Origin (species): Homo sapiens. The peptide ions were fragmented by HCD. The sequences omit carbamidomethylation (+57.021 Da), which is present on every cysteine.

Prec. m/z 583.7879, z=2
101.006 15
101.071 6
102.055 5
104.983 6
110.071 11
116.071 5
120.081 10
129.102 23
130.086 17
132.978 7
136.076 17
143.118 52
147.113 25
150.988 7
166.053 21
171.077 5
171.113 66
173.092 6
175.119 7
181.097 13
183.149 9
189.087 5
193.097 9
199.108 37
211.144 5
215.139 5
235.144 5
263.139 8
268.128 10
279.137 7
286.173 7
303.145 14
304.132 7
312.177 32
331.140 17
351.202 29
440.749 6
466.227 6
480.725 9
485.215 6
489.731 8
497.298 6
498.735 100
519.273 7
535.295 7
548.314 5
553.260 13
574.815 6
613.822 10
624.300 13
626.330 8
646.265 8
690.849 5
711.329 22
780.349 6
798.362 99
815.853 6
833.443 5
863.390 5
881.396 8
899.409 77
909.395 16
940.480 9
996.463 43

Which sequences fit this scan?
AVPTSSASDGFK, 99%

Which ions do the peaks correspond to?
120.081 Imm-F | 129.102 y1-18 | 130.086 y1-17 | 143.118 a2 | 147.113 y1 | 171.077 TS-18 internal | 171.113 b2 | 181.097 PT-18 internal | 189.087 TS internal | 199.108 PT internal | 351.202 y3 | 466.227 y4 | 489.731 y10-18^2+ | 498.735 y10^2+ | 553.260 y5 | 624.300 y6 | 711.329 y7 | 780.349 y8-18 | 798.362 y8 | 881.396 y9-18 | 899.409 y9 | 996.463 y10

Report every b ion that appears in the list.
b2.

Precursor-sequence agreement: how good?
Calculation gives m/z 583.7880, hence an error of -0.2 ppm.

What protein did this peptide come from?
Sterol carrier protein 2 (SCP2, P22307), residues 421 to 432.